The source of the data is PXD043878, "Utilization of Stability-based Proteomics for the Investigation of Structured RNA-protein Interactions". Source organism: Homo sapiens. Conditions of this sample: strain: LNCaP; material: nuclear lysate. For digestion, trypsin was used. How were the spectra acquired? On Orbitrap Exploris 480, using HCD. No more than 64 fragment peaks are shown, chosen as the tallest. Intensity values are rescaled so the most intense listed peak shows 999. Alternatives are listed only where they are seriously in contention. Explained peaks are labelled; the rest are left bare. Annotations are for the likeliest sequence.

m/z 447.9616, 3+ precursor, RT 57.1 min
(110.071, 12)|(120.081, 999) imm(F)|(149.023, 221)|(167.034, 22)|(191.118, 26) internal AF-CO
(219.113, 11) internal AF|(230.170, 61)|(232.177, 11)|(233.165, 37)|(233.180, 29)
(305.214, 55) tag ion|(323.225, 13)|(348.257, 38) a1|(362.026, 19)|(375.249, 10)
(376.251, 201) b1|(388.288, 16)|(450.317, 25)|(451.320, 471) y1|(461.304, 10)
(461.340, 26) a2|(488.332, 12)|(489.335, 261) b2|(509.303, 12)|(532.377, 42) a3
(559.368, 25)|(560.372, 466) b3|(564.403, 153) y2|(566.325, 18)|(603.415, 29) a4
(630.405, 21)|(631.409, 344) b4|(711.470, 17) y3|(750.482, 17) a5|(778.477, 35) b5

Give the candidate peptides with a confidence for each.
(tmtpro)-ALAAFLK(tmtpro) - secure

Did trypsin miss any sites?
None present.